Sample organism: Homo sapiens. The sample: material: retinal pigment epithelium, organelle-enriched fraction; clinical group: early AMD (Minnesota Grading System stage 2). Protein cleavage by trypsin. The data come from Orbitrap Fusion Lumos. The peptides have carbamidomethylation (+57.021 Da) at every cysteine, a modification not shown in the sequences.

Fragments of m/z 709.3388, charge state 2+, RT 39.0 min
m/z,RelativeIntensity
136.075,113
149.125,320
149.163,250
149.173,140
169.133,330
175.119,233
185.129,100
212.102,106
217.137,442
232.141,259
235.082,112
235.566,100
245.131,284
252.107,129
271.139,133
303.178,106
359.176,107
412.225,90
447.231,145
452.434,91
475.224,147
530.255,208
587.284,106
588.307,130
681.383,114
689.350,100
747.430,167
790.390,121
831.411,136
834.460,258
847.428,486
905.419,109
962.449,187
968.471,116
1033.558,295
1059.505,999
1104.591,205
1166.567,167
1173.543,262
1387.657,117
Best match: LMNPDGTTLQDGR (0.99)
Modified residues: none
Theoretical neutral mass: 1416.6667 Da
Precursor mass error: -2.6 ppm
Organism: Homo sapiens
Identified fragments:
y1 175.12
NP internal 212.10
a2 217.14
y2 232.14
b2 245.13
b3 359.18
y4 475.22
y10++ 530.26
y11++ 587.28
y5 588.31
y6 689.35
y8 847.43
y9 962.45
y10 1059.51
y11 1173.54